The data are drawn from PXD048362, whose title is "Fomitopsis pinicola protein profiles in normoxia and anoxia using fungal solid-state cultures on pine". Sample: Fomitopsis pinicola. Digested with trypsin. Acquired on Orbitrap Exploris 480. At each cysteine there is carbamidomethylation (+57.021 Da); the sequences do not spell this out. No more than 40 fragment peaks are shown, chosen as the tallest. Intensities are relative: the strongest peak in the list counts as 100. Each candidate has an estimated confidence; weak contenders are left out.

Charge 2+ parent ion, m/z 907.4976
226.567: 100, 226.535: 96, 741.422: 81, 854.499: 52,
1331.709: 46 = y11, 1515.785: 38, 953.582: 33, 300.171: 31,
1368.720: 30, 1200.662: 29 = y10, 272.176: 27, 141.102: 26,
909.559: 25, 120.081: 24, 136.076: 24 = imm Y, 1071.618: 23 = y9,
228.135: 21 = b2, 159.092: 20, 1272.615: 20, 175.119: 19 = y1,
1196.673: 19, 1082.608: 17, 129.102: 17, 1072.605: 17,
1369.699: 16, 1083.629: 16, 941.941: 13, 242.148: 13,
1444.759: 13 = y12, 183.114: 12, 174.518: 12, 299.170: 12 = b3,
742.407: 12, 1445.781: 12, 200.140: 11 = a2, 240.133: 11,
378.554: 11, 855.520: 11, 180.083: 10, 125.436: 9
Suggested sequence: QVAALMEYPPLVDLVR
Estimated probability: 90%
PTMs: none
Molecular formula: C83H136N20O23S
Monoisotopic mass: 1812.9808 Da
Error: -0.1 ppm
Intensity explained: 19%
Precursor neutral mass: 1812.981 Da